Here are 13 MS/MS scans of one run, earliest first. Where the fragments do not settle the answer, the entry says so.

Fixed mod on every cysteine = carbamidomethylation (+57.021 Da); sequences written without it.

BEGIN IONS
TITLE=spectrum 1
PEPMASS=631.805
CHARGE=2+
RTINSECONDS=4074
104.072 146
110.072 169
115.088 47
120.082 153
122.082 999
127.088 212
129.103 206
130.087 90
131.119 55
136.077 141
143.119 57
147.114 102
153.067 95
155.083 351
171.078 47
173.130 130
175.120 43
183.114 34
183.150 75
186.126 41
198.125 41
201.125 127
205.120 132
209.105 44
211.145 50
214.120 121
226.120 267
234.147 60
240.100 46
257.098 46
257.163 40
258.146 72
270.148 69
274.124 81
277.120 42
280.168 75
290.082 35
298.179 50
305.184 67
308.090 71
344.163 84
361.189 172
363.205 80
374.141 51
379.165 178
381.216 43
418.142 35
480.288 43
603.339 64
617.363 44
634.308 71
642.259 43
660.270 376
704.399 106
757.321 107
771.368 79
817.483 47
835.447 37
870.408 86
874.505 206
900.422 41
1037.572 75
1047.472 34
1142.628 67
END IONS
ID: LCEQEPLSTVS - 80%
Measured neutral mass: 1261.595 Da
Fragment annotation: 205.120 [y_2]; 274.124 [b_2]; 603.339 [y_6]; 642.259 [b_5-H2O]; 660.270 [b_5]; 757.321 [b_6]; 870.408 [b_7]

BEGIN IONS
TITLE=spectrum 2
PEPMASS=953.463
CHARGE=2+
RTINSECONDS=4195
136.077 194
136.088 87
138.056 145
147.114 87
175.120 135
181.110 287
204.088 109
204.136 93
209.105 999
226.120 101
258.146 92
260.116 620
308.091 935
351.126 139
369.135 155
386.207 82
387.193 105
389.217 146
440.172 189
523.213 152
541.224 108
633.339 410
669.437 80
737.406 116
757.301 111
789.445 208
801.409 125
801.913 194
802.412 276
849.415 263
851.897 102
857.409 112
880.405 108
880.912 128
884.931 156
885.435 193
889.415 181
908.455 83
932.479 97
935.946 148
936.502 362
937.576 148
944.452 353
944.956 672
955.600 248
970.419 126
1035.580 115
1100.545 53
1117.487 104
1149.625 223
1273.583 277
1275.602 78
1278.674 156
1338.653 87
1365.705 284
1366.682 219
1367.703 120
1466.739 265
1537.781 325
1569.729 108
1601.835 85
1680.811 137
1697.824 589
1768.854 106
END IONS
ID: HACATSENVFRPFGQGK - 99%
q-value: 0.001; Measured neutral mass: 1904.911 Da; Order not fixed by the main ion series: P12-F13, G14-Q15
Fragment annotation: 147.114 [y_1]; 181.110 [a_2]; 204.136 [y_2]; 209.105 [b_2]; 351.126 [b_3-H2O]; 369.135 [b_3]; 389.217 [y_4]; 440.172 [b_4]; 523.213 [b_5-H2O]; 541.224 [b_5]; 633.339 [y_6]; 757.301 [b_7]; 789.445 [y_7]; 849.415 [y_15(2+)]; 851.897 [b_15(2+)]; 880.405 [b_16(2+)]; 880.912 [b_16(2+) iso1]; 884.931 [y_16(2+)]; 885.435 [y_16(2+) iso1]; 936.502 [y_8]; 944.452 [precursor-H2O(2+)]; 944.956 [precursor-NH3(2+)]; 970.419 [b_9]; 1035.580 [y_9]; 1117.487 [b_10]; 1149.625 [y_10]; 1273.583 [b_11]; 1278.674 [y_11]; 1365.705 [y_12]; 1466.739 [y_13]; 1537.781 [y_14]; 1680.811 [y_15-NH3]; 1697.824 [y_15]; 1768.854 [y_16]

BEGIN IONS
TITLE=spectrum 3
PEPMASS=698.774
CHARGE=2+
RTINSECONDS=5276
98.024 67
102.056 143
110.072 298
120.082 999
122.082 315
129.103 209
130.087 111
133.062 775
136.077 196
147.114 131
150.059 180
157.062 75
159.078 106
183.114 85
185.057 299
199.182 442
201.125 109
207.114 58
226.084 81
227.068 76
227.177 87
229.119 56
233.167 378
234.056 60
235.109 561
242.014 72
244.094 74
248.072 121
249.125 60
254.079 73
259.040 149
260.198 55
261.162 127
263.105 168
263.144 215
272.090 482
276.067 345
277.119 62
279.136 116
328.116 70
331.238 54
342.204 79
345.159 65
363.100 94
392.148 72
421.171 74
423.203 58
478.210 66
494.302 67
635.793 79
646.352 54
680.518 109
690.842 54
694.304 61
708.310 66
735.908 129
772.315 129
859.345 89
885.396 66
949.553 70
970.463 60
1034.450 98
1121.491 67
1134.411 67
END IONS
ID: DCSPNEHFM(+15.99)IM - 45%; alternatively DCSPNEH(+15.99)FMIM - 5%
The fragments leave the site open.
Measured neutral mass: 1395.533 Da
Fragment annotation (top candidate): 102.056 [E immonium]; 110.072 [H immonium]; 120.082 [F immonium]; 150.059 [y_1]; 248.072 [a_2]; 263.144 [y_2]; 276.067 [b_2]; 363.100 [b_3]; 478.210 [internal PNEH]; 694.304 [y_5]; 772.315 [internal PNEHFM(+15.99)]; 1034.450 [y_8]; 1121.491 [y_9]; 1134.411 [b_9]

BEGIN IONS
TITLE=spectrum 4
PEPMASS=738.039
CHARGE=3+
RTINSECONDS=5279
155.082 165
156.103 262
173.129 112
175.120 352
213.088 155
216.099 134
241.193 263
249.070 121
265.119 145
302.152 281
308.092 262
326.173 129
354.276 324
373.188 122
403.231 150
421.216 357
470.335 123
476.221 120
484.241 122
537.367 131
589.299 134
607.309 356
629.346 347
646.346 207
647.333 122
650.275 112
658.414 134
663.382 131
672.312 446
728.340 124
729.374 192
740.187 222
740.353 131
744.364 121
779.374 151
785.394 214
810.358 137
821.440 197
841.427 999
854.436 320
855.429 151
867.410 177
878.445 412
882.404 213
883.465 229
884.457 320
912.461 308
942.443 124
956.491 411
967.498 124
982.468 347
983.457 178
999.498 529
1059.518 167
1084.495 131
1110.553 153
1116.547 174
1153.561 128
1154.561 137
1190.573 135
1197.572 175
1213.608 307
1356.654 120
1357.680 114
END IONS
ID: (+43.01)-RPYPDIVDPGFAPDYYKR - 70%
Measured neutral mass: 2211.095 Da
Fragment annotation: 175.120 [y_1]; 302.152 [internal PGF]; 326.173 [internal PDI]; 373.188 [internal PGFA]; 421.216 [y_6(2+)]; 607.309 [y_10(2+)]; 629.346 [y_4]; 672.312 [b_5]; 744.364 [y_5]; 785.394 [b_6]; 841.427 [y_6]; 884.457 [b_7]; 912.461 [y_7]; 982.468 [b_8-NH3]; 999.498 [b_8]; 1059.518 [y_8]; 1116.547 [y_9]; 1153.561 [b_10]; 1154.561 [b_10 iso1]; 1213.608 [y_10]

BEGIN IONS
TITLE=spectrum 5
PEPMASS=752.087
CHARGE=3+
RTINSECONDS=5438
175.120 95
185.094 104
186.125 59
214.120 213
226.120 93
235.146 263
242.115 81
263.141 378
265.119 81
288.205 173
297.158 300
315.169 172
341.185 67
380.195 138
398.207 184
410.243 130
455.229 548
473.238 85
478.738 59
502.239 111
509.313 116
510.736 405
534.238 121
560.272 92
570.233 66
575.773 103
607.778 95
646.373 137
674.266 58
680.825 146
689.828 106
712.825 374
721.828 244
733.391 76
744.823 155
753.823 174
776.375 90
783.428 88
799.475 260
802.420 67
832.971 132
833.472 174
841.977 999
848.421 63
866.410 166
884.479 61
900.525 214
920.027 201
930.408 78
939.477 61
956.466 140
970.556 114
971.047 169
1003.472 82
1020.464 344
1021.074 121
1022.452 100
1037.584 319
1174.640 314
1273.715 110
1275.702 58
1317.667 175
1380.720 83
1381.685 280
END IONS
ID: (+43.01)-AVTTGVPGAALVHHTPTLAELR - 85%
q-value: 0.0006; Measured neutral mass: 2253.239 Da; Order not fixed by the main ion series: A1-V2, P7-L11, P16-E20
Fragment annotation: 175.120 [y_1]; 186.125 [a_2]; 214.120 [b_2]; 226.120 [internal PGA]; 288.205 [y_2]; 297.158 [b_3-H2O]; 315.169 [b_3]; 398.207 [b_4-H2O]; 410.243 [internal PGAAL]; 455.229 [b_5-H2O]; 473.238 [b_5]; 509.313 [internal PGAALV]; 799.475 [y_7]; 832.971 [y_16-H2O(2+)]; 833.472 [y_16-NH3(2+)]; 841.977 [y_16(2+)]; 900.525 [y_8]; 920.027 [y_18(2+)]; 970.556 [y_19(2+)]; 1021.074 [y_20(2+)]; 1037.584 [y_9]; 1174.640 [y_10]; 1273.715 [y_11]

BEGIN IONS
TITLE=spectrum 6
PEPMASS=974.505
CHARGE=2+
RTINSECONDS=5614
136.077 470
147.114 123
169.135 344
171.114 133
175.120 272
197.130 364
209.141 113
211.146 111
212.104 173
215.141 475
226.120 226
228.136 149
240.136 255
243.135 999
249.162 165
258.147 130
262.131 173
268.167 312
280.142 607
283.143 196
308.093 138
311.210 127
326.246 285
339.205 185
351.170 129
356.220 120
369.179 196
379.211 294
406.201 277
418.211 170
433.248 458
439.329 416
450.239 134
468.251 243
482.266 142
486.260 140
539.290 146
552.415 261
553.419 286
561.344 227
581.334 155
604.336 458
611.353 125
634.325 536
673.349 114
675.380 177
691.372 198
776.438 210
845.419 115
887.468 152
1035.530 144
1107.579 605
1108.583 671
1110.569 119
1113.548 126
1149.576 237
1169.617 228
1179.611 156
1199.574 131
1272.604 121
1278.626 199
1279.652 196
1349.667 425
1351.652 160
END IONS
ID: IELGSVAENMQTNKPVAF - 99%
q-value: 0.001; Measured neutral mass: 1946.995 Da; Order not fixed by the main ion series: I1-E2, G4-V6, M10-Q11, P15-F18
Fragment annotation: 215.141 [a_2]; 240.136 [internal LGS-H2O]; 243.135 [b_2]; 258.147 [internal LGS]; 268.167 [internal PVA]; 356.220 [b_3]; 433.248 [y_4]; 482.266 [b_5-H2O]; 561.344 [y_5]; 581.334 [b_6-H2O]; 675.380 [y_6]; 776.438 [y_7]; 887.468 [y_8-NH3]; 1035.530 [y_9]; 1149.576 [y_10]; 1278.626 [y_11]; 1349.667 [y_12]

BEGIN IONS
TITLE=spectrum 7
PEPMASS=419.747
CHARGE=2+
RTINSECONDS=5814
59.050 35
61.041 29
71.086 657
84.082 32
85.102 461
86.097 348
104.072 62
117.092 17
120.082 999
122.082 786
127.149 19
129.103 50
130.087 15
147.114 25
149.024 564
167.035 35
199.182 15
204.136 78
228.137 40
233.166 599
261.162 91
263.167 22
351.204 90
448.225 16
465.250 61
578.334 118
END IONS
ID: FLLNFGK - 90%
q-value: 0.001; Measured neutral mass: 837.479 Da; Order not fixed by the main ion series: F1-L2
Fragment annotation: 84.082 [K-NH3 immonium]; 86.097 [L/I immonium]; 120.082 [F immonium]; 129.103 [y_1-H2O]; 130.087 [y_1-NH3]; 147.114 [y_1]; 204.136 [y_2]; 228.137 [internal LN]; 233.166 [a_2]; 261.162 [b_2]; 351.204 [y_3]; 448.225 [y_4-NH3]; 465.250 [y_4]; 578.334 [y_5]

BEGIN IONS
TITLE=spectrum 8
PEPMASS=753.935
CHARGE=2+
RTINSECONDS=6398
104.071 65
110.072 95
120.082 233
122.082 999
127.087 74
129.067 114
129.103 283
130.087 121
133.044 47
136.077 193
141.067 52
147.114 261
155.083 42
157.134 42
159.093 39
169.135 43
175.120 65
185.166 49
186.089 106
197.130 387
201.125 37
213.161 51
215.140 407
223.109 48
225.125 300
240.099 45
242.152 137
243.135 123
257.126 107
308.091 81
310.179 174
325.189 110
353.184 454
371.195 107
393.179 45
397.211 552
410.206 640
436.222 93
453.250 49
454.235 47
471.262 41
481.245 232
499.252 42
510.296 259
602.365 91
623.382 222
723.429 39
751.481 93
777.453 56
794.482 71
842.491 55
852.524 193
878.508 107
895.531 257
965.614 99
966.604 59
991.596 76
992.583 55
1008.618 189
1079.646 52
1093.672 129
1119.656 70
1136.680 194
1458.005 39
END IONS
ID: ELQGALTK(+43.01)ILSYK - 90%
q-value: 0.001; Measured neutral mass: 1505.855 Da; Order not fixed by the main ion series: E1-L2
Fragment annotation: 129.067 [internal GA]; 129.103 [y_1-H2O]; 130.087 [y_1-NH3]; 136.077 [Y immonium]; 147.114 [y_1]; 186.089 [internal QG]; 201.125 [internal LS]; 215.140 [a_2]; 225.125 [b_2-H2O]; 242.152 [internal LQ]; 243.135 [b_2]; 257.126 [internal QGA]; 310.179 [y_2]; 353.184 [b_3-H2O]; 371.195 [b_3]; 397.211 [y_3]; 410.206 [b_4-H2O]; 471.262 [a_5]; 481.245 [b_5-H2O]; 499.252 [b_5]; 510.296 [y_4]; 623.382 [y_5]; 777.453 [y_6-NH3]; 794.482 [y_6]; 878.508 [y_7-NH3]; 895.531 [y_7]; 991.596 [y_8-NH3]; 1008.618 [y_8]; 1079.646 [y_9]; 1119.656 [y_10-NH3]; 1136.680 [y_10]

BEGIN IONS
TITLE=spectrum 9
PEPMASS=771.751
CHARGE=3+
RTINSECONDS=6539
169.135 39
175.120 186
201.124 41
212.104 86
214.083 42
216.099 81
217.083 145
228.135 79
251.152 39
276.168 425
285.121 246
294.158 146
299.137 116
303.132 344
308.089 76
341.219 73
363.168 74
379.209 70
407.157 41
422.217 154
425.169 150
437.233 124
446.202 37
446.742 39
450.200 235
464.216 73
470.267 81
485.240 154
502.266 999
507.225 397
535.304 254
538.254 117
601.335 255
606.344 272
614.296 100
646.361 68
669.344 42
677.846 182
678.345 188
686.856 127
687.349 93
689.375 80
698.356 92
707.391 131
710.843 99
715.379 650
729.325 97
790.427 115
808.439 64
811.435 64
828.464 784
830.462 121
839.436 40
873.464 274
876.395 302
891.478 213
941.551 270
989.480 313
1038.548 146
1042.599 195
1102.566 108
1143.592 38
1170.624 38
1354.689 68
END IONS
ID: (+43.01)-LHQLATTTFSQTLLNVPETR - 85%
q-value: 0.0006; Measured neutral mass: 2312.231 Da; Order not fixed by the main ion series: L1-H2, T8-S10, P17-E18
Fragment annotation: 175.120 [y_1]; 216.099 [internal SQ]; 228.135 [internal LN]; 276.168 [y_2]; 294.158 [b_2]; 341.219 [internal LLN]; 363.168 [internal FSQ]; 422.217 [b_3]; 464.216 [internal TFSQ]; 485.240 [y_4-NH3]; 502.266 [y_4]; 535.304 [b_4]; 601.335 [y_5]; 606.344 [b_5]; 677.846 [b_12-H2O(2+)]; 678.345 [b_12-NH3(2+)]; 686.856 [b_12(2+)]; 689.375 [b_6-H2O]; 698.356 [y_6-NH3]; 707.391 [b_6]; 715.379 [y_6]; 790.427 [b_7-H2O]; 808.439 [b_7]; 811.435 [y_7-NH3]; 828.464 [y_7]; 891.478 [b_8-H2O]; 941.551 [y_8]; 1038.548 [b_9-H2O]; 1042.599 [y_9]; 1143.592 [b_10]; 1354.689 [b_12-H2O]

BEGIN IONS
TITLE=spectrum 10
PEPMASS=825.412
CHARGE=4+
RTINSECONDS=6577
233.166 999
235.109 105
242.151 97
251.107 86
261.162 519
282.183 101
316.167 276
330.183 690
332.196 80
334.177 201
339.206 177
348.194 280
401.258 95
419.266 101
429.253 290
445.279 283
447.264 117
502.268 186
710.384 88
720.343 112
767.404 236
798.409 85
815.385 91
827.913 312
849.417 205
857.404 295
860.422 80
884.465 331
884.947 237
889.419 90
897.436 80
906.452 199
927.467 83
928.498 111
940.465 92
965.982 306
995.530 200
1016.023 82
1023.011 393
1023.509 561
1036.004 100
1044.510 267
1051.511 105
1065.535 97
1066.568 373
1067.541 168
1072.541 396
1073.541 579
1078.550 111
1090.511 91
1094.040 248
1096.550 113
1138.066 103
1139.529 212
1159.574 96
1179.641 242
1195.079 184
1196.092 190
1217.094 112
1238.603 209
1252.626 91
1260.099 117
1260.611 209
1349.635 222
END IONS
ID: unidentified
Measured neutral mass: 3297.619 Da

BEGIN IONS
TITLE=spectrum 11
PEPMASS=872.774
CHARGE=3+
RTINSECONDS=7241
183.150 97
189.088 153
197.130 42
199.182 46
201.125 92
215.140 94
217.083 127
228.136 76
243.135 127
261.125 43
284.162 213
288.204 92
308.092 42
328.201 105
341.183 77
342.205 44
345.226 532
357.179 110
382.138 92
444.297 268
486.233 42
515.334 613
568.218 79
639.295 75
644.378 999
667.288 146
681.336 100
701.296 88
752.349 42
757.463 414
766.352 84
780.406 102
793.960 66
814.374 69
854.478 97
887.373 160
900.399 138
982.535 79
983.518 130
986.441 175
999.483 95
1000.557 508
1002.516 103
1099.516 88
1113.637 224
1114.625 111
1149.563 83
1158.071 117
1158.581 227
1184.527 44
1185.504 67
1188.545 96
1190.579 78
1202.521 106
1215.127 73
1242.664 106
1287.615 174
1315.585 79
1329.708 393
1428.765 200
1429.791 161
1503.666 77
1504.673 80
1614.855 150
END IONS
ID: STIGYVDEHWVSELENLEAVGIR - 99%
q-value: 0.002; Measured neutral mass: 2615.300 Da; Order not fixed by the main ion series: S1-T2, G4-H9, E15-N16, I22-R23
Fragment annotation: 189.088 [b_2]; 197.130 [internal TI-H2O]; 215.140 [internal TI]; 217.083 [internal SE]; 228.136 [internal NL]; 243.135 [internal EL]; 284.162 [b_3-H2O]; 288.204 [y_2]; 328.201 [y_3-NH3]; 341.183 [b_4-H2O]; 345.226 [y_3]; 357.179 [internal LEN]; 382.138 [internal DEH]; 444.297 [y_4]; 515.334 [y_5]; 568.218 [internal DEHW]; 644.378 [y_6]; 752.349 [b_13(2+)]; 757.463 [y_7]; 854.478 [y_8-NH3]; 982.535 [y_9-H2O]; 983.518 [y_9-NH3]; 1000.557 [y_9]; 1113.637 [y_10]; 1149.563 [y_20-NH3(2+)]; 1158.071 [y_20(2+)]; 1158.581 [y_20(2+) iso1]; 1188.545 [b_10]; 1242.664 [y_11]; 1287.615 [b_11]; 1329.708 [y_12]; 1428.765 [y_13]; 1503.666 [b_13]; 1504.673 [b_13 iso1]; 1614.855 [y_14]

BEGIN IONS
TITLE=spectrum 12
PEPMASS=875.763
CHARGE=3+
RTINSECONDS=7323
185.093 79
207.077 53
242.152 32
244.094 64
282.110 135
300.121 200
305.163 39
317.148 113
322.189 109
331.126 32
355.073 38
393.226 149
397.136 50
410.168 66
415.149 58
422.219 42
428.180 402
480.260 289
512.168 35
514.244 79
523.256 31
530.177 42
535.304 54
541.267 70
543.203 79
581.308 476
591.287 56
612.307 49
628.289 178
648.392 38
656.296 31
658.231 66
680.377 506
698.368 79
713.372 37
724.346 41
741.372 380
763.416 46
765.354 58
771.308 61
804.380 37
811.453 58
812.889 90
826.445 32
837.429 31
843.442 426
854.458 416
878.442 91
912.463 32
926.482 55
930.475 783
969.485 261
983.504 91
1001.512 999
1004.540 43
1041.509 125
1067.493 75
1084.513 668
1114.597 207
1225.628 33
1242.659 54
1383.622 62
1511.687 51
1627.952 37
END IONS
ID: (+43.01)-YIGHNIIDDPSDQLASYVTSAFR - 80%
Measured neutral mass: 2624.267 Da
Fragment annotation: 185.093 [internal PS]; 207.077 [b_1]; 242.152 [internal QL]; 244.094 [internal DQ]; 282.110 [internal DPS-H2O]; 300.121 [internal DPS]; 305.163 [y_2-NH3]; 322.189 [y_2]; 331.126 [internal SDQ]; 393.226 [y_3]; 415.149 [internal DDPS]; 422.219 [internal IGHN]; 428.180 [internal PSDQ]; 480.260 [y_4]; 514.244 [b_4]; 541.267 [internal PSDQL]; 581.308 [y_5]; 591.287 [b_10(2+)]; 612.307 [internal PSDQLA]; 628.289 [b_5]; 680.377 [y_6]; 724.346 [b_6-NH3]; 741.372 [b_6]; 804.380 [b_14-NH3(2+)]; 812.889 [b_14(2+)]; 837.429 [b_7-NH3]; 843.442 [y_7]; 854.458 [b_7]; 912.463 [y_8-H2O]; 930.475 [y_8]; 969.485 [b_8]; 983.504 [y_9-H2O]; 1001.512 [y_9]; 1067.493 [b_9-NH3]; 1084.513 [b_9]; 1114.597 [y_10]; 1225.628 [y_11-NH3]; 1242.659 [y_11]; 1383.622 [b_12]; 1511.687 [b_13]

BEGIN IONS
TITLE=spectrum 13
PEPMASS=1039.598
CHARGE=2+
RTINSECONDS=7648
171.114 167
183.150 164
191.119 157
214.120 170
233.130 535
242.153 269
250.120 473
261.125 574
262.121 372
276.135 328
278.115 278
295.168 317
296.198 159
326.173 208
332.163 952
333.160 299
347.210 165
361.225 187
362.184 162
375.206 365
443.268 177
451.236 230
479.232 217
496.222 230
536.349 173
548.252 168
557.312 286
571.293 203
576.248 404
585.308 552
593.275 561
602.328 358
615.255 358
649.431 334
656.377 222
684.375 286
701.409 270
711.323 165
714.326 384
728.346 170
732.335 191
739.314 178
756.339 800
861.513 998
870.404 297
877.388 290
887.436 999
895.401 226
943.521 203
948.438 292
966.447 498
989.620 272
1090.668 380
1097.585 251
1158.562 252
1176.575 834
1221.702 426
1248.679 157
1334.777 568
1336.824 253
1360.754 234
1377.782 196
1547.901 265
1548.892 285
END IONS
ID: not identified
Measured neutral mass: 2077.181 Da

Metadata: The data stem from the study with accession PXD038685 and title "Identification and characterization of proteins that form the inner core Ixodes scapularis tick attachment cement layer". The study's record names Ixodes scapularis and Oryctolagus cuniculus. Laser-captured cement from skin cryosections extracted in urea buffer, reduced (TCEP), alkylated (iodoacetamide), trypsin-digested in solution; nanoflow reversed-phase C18 LC-MS/MS on Easy NanoLC II with Q Exactive, searched against tick and rabbit proteins. Sample details: extract: urea protein extract, trypsin digest. The protein sample was treated with trypsin for digestion. Acquisition instrument: Q Exactive HF.